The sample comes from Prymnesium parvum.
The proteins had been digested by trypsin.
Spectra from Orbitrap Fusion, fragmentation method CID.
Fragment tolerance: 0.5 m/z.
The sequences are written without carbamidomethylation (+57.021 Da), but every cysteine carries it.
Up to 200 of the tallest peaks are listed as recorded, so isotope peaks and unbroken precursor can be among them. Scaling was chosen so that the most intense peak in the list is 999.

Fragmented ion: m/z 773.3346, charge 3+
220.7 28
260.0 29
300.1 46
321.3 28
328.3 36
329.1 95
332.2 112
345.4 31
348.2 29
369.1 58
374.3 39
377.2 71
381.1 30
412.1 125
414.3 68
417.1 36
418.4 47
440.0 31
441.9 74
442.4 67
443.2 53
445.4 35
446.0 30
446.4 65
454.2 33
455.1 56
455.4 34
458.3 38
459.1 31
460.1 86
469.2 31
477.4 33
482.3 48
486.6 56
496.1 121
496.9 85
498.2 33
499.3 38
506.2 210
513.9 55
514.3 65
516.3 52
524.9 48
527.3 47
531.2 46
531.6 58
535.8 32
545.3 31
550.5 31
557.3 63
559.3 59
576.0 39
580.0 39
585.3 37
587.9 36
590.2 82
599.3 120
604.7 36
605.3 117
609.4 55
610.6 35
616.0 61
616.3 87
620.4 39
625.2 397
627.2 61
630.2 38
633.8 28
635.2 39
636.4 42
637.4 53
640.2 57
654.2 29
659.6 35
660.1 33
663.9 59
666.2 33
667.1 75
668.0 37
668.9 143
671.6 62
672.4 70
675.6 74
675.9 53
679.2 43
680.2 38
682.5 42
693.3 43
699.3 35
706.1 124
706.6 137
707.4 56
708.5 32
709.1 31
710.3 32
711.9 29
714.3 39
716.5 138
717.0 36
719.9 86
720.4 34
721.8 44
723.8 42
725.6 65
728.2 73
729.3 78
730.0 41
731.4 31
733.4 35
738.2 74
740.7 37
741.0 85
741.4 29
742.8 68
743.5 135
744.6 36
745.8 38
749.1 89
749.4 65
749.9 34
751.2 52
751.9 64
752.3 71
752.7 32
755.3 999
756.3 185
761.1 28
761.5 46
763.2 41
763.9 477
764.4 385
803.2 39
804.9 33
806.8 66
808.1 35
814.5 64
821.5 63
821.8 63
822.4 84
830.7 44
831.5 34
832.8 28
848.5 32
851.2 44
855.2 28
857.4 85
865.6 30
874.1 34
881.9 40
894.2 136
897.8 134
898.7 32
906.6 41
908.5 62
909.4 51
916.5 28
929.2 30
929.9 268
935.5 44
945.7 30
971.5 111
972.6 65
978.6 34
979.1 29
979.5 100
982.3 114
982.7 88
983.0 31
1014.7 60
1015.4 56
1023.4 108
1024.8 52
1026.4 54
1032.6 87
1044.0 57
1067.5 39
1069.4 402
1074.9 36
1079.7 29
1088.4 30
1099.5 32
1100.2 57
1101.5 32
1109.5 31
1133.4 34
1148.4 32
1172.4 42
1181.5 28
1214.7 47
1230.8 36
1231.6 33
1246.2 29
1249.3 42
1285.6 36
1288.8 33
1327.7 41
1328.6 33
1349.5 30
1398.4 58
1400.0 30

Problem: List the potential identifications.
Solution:
* AASMVAGAHGESPEDSDTVEMAR 0.99

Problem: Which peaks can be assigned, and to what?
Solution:
377.2 y3
506.2 y4
605.3 y5
1023.4 y9
625.2 y11²⁺
668.9 y12²⁺
894.2 y17²⁺
929.9 y18²⁺
979.5 y19²⁺
460.1 b5
531.2 b6
982.3 b11
1069.4 b12
971.5 b20²⁺
616.3 y11-H2O²⁺
897.8 b19-H2O²⁺
706.1 b15²⁺ or y6

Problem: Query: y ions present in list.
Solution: y3, y4, y5, y9, y11, y12, y17, y18 and y19.

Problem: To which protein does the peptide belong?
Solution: CYRIA/CYRIB Rac1 binding domain-containing protein (AB1Y20_013454, A0AB34IF62), residues 1071 to 1093.

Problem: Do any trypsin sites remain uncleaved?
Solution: There are none.

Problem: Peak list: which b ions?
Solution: b5, b6, b11, b12 and b20.